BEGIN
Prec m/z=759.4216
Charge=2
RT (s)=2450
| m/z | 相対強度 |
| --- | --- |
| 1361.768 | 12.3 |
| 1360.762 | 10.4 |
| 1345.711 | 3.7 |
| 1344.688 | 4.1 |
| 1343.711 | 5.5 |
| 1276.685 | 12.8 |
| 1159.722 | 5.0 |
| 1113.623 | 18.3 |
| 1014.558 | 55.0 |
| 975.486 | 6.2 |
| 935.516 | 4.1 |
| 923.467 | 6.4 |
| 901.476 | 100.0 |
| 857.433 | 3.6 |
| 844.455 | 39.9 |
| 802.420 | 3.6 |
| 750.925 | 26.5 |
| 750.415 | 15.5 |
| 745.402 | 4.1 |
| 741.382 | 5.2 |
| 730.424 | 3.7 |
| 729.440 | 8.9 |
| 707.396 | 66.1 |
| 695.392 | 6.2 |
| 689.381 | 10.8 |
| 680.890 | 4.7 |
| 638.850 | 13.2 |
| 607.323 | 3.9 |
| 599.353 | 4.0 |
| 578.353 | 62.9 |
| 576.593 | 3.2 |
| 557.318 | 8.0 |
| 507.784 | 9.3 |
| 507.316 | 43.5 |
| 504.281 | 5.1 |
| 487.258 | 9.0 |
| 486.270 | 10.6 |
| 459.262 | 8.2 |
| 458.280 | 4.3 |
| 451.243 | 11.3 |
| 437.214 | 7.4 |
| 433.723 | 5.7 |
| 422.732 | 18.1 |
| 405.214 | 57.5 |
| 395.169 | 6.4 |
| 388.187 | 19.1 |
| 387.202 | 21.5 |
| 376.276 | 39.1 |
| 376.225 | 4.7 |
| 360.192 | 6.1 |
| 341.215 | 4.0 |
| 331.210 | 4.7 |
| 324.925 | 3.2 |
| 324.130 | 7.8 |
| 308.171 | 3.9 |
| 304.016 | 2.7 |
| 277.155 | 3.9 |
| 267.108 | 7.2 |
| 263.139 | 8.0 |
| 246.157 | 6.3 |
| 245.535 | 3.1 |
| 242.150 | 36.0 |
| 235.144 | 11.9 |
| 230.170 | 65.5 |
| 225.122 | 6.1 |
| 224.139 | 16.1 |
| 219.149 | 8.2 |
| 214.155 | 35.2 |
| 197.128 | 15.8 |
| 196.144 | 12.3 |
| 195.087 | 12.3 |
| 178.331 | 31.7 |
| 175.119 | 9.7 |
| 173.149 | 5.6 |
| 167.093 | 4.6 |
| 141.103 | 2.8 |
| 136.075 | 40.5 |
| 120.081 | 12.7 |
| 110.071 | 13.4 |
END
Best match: QLYVLGHEAMK[TMT6plex]
Posterior probability: 0.99
Alternative assignments: none
PTMs: a TMT 6/10/11-plex tag on K11
Molecular formula: C66[13C]4H113N16[15N]O18S
Calculated monoisotopic mass: 1516.8275 Da
Matched intensity: 78%
Bonds covered: 10 of 10
Species: Homo sapiens
Residues the ladder does not order: none
Peak identities: Imm-H (110.071), Imm-Y (136.075), int GH-CO (167.093), int GH (195.087), a(2) (214.155), b(2)-H2O (224.139), b(2)-NH3 (225.122), tag ion (230.170), int YV-CO (235.144), b(2) (242.150), int YV (263.139), int HE (267.108), int LY (277.155), int LGH (308.171), int GHE (324.130), int LYV (376.225), y(1) (376.276), b(3)-H2O (387.202), b(3)-NH3 (388.187), int GHEA (395.169), b(3) (405.214), y(5)++ (422.732), int LGHE (437.214), y(6)++ (451.243), b(4)-H2O (486.270), b(4)-NH3 (487.258), b(4) (504.281), y(2) (507.316), y(7)++ (507.784), y(8)++ (557.318), y(3) (578.353), b(5)-H2O (599.353), y(9)++ (638.850), y(4)-H2O (689.381), y(10)++ (695.392), y(4) (707.396), parent-H2O++ (750.415), y(5) (844.455), y(6) (901.476), b(8)-NH3 (923.467), y(7) (1014.558), y(8) (1113.623), y(9) (1276.685)

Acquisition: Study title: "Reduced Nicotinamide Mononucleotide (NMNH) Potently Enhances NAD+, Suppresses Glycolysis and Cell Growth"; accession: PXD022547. Sample origin: Homo sapiens. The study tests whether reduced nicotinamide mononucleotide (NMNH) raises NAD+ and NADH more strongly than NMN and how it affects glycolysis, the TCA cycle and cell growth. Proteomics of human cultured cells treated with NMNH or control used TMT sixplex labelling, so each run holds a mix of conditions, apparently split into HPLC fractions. Conditions of this sample: material: cultured cells. The proteins had been digested by trypsin. Fragmentation by HCD; spectra measured on Orbitrap Fusion Lumos.